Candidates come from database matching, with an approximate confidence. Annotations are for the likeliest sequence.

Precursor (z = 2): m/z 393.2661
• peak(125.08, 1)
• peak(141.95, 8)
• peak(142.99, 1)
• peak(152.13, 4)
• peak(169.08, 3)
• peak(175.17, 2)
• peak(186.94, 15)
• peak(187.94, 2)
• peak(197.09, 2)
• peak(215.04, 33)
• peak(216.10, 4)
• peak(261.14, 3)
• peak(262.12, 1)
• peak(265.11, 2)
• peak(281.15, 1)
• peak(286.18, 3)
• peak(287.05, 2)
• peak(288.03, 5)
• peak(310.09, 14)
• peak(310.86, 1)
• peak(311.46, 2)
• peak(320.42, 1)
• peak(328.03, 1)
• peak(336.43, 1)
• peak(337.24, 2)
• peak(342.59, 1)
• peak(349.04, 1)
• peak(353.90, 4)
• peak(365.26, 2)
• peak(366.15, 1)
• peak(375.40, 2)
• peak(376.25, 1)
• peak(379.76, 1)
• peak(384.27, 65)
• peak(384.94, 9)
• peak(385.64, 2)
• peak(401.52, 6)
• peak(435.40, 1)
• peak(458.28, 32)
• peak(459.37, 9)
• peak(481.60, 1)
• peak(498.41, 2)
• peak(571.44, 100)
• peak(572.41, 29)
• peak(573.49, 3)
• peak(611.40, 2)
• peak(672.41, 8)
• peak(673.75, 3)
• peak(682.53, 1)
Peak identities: 288.03: y2 | 571.44: y5 | 286.18: y5²⁺ | 215.04: b2 | 197.09: b2-H2O | 186.94: a2 | 384.27: parent-H2O²⁺ | 572.41: y5 13C
Interpretation: TIGLLLR, uncertain, 40%; else TLGLLLR, uncertain, 40%; else TLALVLR, outside chance, 15%

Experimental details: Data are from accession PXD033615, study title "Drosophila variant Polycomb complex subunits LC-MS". Organism(s): Drosophila melanogaster. Recorded for this sample: material: embryo nuclear extract; time: 12 to 24 h embryos; treatment: bait Jarid2; genotype: BioTAP-tagged transgenic line; method: BioTAP-XL affinity purification. Proteins were digested with trypsin. Fragmentation mode: CID. Fragment m/z values are accurate only to about 0.5.